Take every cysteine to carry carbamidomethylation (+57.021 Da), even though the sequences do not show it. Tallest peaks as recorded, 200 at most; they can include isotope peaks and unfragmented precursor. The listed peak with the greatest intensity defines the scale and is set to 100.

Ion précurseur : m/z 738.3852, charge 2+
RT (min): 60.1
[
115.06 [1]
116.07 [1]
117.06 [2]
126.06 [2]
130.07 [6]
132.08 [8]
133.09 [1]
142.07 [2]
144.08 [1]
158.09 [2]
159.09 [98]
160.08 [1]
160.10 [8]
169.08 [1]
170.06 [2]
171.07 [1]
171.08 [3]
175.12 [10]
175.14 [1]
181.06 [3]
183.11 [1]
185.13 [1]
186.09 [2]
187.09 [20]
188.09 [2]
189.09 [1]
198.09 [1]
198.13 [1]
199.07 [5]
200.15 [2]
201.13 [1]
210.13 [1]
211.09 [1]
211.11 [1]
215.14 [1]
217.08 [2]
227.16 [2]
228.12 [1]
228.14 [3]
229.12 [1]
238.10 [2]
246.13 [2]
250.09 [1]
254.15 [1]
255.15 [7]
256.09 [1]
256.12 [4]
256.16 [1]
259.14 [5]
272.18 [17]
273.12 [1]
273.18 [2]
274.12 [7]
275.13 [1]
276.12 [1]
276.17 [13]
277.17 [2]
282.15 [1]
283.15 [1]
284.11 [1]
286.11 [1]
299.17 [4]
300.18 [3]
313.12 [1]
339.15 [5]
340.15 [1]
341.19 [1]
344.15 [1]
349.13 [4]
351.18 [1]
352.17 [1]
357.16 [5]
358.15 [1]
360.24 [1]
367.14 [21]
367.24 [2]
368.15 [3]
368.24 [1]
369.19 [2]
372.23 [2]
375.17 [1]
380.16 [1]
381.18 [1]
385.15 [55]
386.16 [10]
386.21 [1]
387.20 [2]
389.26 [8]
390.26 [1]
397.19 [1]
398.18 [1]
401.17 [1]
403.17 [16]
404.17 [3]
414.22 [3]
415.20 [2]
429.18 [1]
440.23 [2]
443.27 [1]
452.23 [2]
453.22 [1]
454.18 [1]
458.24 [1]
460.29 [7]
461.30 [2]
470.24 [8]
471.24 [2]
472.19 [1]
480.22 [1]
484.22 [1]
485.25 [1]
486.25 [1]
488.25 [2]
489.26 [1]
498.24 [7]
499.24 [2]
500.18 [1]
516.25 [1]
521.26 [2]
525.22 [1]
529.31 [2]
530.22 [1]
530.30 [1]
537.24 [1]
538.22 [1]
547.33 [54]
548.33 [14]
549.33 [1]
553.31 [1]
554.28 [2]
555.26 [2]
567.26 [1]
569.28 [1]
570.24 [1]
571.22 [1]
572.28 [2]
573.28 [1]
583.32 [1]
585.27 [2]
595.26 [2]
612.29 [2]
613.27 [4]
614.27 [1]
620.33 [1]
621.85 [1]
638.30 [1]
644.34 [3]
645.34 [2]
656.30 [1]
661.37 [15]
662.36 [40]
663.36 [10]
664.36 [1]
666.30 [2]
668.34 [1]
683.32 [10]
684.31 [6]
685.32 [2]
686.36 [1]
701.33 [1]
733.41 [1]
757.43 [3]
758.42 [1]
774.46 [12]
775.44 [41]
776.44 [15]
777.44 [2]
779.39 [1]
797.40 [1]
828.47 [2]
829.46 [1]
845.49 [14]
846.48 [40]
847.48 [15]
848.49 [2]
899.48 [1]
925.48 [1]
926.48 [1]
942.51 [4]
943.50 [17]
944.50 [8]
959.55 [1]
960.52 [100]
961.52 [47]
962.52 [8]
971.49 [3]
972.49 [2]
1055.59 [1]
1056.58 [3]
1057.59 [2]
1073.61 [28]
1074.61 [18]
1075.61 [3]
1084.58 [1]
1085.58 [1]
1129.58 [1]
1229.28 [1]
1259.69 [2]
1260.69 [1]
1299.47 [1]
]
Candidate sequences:
1. ESWINALN(deam)SAITR - very high
Calculated mass: 1474.7416 Da
Precursor error: +9.6 ppm
Cleavages seen: 11 of 12
Organism: Homo sapiens
Neutral mass: 1474.756 Da
Stretches of unproven order: E1-S2
Peak identities: 158.09 (y1-NH3+), 159.09 (imm W), 160.10 (imm W M+1), 175.12 (y1+), 185.13 (AL internal), 186.09 (NA internal), 189.09 (a2+), 199.07 (b2-H2O+), 201.13 (LN(deam)-CO internal), 215.14 (IT internal), 217.08 (b2+), 228.14 (IN internal), 229.12 (LN(deam) internal), 246.13 (SW-CO internal), 259.14 (y2-NH3+), 274.12 (SW internal), 275.13 (SW internal M+1), 276.17 (y2+), 277.17 (y2+ M+1), 299.17 (INA internal), 372.23 (y3-NH3+), 375.17 (a3+), 385.15 (b3-H2O+), 386.16 (b3-H2O+ M+1), 389.26 (y3+), 390.26 (y3+ M+1), 403.17 (b3+), 404.17 (b3+ M+1), 414.22 (WIN internal), 443.27 (y4-NH3+), 460.29 (y4+), 461.30 (y4+ M+1), 485.25 (WINA internal), 488.25 (a4+), 489.26 (a4+ M+1), 498.24 (b4-H2O+), 499.24 (b4-H2O+ M+1), 516.25 (b4+), 529.31 (y5-H2O+), 530.30 (y5-NH3+), 547.33 (y5+), 548.33 (y5+ M+1), 549.33 (y5+ M+2), 612.29 (b5-H2O+), 613.27 (b5-NH3+), 614.27 (b5-NH3+ M+1), 644.34 (y6-H2O+), 645.34 (y6-H2O+ M+1), 662.36 (y6+), 663.36 (y6+ M+1), 664.36 (y6+ M+2), 683.32 (b6-H2O+), 701.33 (b6+), 757.43 (y7-H2O+), 758.42 (y7-NH3+), 775.44 (y7+), 776.44 (y7+ M+1), 777.44 (y7+ M+2), 797.40 (b7-NH3+), 828.47 (y8-H2O+), 846.48 (y8+), 847.48 (y8+ M+1), 848.49 (y8+ M+2), 942.51 (y9-H2O+), 943.50 (y9-NH3+), 944.50 (y9-NH3+ M+1), 960.52 (y9+), 961.52 (y9+ M+1), 962.52 (y9+ M+2), 1056.58 (y10-NH3+), 1073.61 (y10+), 1074.61 (y10+ M+1), 1075.61 (y10+ M+2), 1259.69 (y11+), 1260.69 (y11+ M+1)

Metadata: Derived from Homo sapiens. Proteolysis was carried out with trypsin. Fragmented by HCD.